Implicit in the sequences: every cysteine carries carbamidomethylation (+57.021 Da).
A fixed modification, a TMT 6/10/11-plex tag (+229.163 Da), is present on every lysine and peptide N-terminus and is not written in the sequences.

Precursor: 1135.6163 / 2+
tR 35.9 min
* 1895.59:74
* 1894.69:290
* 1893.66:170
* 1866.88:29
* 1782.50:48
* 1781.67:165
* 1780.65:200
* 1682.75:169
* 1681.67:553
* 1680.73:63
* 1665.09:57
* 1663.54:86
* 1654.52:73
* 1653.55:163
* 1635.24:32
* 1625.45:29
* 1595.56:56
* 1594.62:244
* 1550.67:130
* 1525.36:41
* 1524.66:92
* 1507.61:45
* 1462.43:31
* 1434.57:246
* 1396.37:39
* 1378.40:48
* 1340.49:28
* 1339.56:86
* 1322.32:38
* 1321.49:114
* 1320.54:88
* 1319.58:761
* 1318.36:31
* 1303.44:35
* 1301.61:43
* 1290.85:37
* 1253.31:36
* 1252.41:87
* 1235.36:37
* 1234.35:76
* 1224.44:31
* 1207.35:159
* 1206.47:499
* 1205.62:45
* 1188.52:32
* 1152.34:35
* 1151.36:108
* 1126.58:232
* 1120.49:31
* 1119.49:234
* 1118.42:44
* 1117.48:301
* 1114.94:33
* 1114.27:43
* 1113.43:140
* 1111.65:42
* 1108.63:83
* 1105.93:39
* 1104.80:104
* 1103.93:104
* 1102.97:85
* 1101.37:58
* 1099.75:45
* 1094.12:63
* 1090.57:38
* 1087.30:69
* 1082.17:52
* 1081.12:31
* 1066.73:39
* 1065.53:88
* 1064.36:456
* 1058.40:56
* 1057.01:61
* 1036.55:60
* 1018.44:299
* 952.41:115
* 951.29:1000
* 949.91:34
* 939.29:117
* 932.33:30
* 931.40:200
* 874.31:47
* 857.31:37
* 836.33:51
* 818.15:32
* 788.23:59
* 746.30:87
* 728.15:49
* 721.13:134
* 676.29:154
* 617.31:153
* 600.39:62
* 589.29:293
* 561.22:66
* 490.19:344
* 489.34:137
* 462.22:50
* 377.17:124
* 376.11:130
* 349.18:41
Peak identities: 376.11 y1; 489.34 y2; 617.31 y3; 746.30 y4; 874.31 y5; 931.40 y6; 1018.44 y7; 1119.49 y8; 1206.47 y9; 1319.58 y10; 1434.57 y11; 1594.62 y12; 1681.67 y13; 1780.65 y14; 490.19 b2; 589.29 b3; 676.29 b4; 836.33 b5; 951.29 b6; 1064.36 b7; 1151.36 b8; 1252.41 b9; 1339.56 b10; 1524.66 b12; 1653.55 b13; 1894.69 b15; 857.31 y5-17; 1101.37 y8-18; 1188.52 y9-18; 1301.61 y10-18; 1321.49 b10-18; 1507.61 b12-17; 349.18 a1; 462.22 a2; 561.22 a3; 1036.55 a7; 1866.88 a15; 1126.58 precursor-18^2+; 932.33 y6 M+1; 952.41 b6 M+1; 1065.53 b7 M+1; 1120.49 y8 M+1; 1152.34 b8 M+1; 1207.35 y9 M+1; 1253.31 b9 M+1; 1320.54 y10 M+1; 1322.32 b10-18 M+1; 1340.49 b10 M+1; 1595.56 y12 M+1; 1654.52 b13 M+1; 1682.75 y13 M+1; 1895.59 b15 M+1
Leading candidate: FLVSCDISTSGQEQIK
Match confidence: very strong
Elemental formula: C93[13C]8H166N22[15N]2O32S
Precursor error: +6.6 ppm
Matched intensity: 73%
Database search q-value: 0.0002
Protein match: Synergin gamma (SYNRG, Q9UMZ2)
Position in protein: 204-219
Order taken from the database: F1-L2

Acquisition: Sampled organism(s): Homo sapiens. Recorded for this sample: material: cultured cells (cell lysate); medium: RPMI with 10% FBS. Proteins were cut into peptides with trypsin. Peptides were fragmented with CID and the spectra were recorded on Orbitrap Fusion Lumos. Low-resolution MS/MS; allow 0.5 m/z on fragment masses.